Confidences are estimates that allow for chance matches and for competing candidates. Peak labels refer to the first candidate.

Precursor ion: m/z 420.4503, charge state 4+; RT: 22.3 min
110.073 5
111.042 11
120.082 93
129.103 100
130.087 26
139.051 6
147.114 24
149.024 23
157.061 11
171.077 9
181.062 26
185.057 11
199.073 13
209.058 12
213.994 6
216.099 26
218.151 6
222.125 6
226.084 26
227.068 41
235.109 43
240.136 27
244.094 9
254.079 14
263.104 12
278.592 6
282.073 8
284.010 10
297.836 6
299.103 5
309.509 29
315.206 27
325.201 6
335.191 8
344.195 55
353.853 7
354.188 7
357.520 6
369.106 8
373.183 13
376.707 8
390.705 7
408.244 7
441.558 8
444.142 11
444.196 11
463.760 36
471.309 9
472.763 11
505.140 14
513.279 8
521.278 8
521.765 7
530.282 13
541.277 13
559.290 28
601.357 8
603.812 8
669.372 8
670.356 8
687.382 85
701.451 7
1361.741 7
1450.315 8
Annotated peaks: [(120.082, "immonium F"), (129.103, "y1-H2O"), (130.087, "y1-NH3"), (147.114, "y1"), (216.099, "a2"), (218.151, "y2"), (226.084, "b2-H2O"), (227.068, "b2-NH3"), (235.109, "internal-DF-CO"), (244.094, "b2"), (263.104, "internal-DF"), (315.206, "y3"), (325.201, "internal-RPA"), (335.191, "y6-H2O^2"), (344.195, "y6^2"), (353.853, "y9^3"), (354.188, "y9^3 13C"), (373.183, "internal-SER"), (408.244, "y7^2"), (463.760, "y8-H2O^2"), (471.309, "y4"), (472.763, "y8^2"), (521.278, "y9-H2O^2"), (521.765, "y9-NH3^2"), (530.282, "y9^2"), (603.812, "y10^2"), (669.372, "y6-H2O"), (670.356, "y6-NH3"), (687.382, "y6")]
Call: NENDFDEKSERPAK - 99%
Elemental formula: C69H107N21O28; Calculated mass: 1677.7594 Da; Explained intensity: 65%; Source protein: Mesoderm induction early response protein 1 (MIER1, Q8N108); Residues: 464-477; Taxon: Homo sapiens; Measured neutral mass: 1677.772 Da

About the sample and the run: Sample organism: Homo sapiens. The digest was prepared with trypsin. Peptides were fragmented with HCD.